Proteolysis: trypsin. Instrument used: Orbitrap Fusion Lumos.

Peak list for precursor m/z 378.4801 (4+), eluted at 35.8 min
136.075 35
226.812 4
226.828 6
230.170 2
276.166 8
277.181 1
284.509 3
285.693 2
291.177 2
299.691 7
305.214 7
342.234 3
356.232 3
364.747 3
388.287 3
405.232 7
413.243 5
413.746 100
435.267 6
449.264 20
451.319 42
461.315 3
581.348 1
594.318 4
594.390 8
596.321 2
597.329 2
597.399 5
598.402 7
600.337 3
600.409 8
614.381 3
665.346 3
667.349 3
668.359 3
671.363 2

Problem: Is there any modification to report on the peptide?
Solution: Yes, modified as follows: a TMTpro tag on the N-terminus and a TMTpro tag on K7.

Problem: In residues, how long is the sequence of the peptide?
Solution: 7 residues long.

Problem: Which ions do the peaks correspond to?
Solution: y1 +K(+304.21) (451.32), y2 +Y (614.38), b1 +(+304.21)-R (461.32), b2++ +H (299.69), b3++ +I (356.23), b4++ +D (413.75), b4+++ (276.17), b5++ +A (449.26), b2-NH3 (581.35), b2-NH3++ (291.18), b4-NH3++ (405.23), Imm-Y (136.08), tag ion (305.21)

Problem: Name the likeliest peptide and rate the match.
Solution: (+304.21)-RHIDAYK(+304.21)
Probability: 99%